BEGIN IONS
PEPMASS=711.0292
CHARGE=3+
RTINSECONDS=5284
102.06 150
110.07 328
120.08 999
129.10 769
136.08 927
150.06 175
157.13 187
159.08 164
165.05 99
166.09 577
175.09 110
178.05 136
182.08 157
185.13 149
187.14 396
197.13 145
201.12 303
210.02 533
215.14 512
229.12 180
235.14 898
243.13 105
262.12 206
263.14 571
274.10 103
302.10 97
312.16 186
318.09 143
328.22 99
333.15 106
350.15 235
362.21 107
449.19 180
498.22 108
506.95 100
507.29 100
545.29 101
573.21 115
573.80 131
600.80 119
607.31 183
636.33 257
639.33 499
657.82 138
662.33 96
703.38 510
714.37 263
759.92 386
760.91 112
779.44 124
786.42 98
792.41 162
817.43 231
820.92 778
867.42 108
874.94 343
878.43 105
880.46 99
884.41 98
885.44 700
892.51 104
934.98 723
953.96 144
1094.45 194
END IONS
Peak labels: 600.80 y10++; 657.82 y11++; 714.37 y12++; 792.41 y14++; 820.92 y15++; 885.44 y16++; 934.98 y17++; 263.14 b2; 362.21 b3; 235.14 a2; 102.06 Imm-E; 136.08 Imm-Y
Match: YVVEGGVLNPAC[+57.0215]APEMRRL 90%
Mods: carbamidomethylation on C12 | Calculated monoisotopic mass: 2130.0714 Da | Mass error: -2.6 ppm | Matched intensity: 32% | Backbone bonds with an ion: 7 of 18 | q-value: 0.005 | Residues the ladder does not order: Y1-V2, G6-V7, P10-L19

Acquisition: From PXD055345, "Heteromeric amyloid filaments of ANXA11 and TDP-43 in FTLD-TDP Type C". Organism(s): Homo sapiens. Cleavage enzyme: chymotrypsin. Instrument and fragmentation method: Q Exactive Plus, HCD.